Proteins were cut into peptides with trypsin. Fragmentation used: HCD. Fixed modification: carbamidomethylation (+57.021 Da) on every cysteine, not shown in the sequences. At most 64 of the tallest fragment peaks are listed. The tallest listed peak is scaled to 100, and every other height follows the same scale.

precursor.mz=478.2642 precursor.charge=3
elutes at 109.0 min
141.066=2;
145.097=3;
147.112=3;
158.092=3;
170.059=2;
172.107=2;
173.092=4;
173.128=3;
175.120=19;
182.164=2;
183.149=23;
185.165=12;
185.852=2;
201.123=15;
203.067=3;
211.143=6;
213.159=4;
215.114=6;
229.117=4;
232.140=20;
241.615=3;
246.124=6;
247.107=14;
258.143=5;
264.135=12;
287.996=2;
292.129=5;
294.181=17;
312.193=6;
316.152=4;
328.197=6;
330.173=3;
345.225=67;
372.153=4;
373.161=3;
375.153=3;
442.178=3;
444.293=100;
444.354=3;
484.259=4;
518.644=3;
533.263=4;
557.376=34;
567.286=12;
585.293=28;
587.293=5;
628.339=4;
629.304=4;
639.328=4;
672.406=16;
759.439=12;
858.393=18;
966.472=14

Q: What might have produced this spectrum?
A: QYPITASDIVIGR - 0.99

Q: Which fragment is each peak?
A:
m/z 145.097: int TA-CO
m/z 158.092: y1-NH3
m/z 173.092: int TA
m/z 175.120: y1
m/z 183.149: int PI-CO
m/z 185.165: int IV-CO
m/z 201.123: int DI-CO
m/z 203.067: int SD
m/z 211.143: int PI
m/z 213.159: int IV
m/z 215.114: y2-NH3
m/z 229.117: int DI
m/z 232.140: y2
m/z 264.135: a2
m/z 292.129: b2
m/z 294.181: int PIT-H2O
m/z 312.193: int PIT
m/z 316.152: int SDI
m/z 328.197: y3-NH3
m/z 345.225: y3
m/z 372.153: b3-NH3
m/z 375.153: int TASD
m/z 444.293: y4
m/z 484.259: b4-H2O
m/z 557.376: y5
m/z 672.406: y6
m/z 759.439: y7
m/z 858.393: b8-H2O

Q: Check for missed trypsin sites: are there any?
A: Zero missed sites.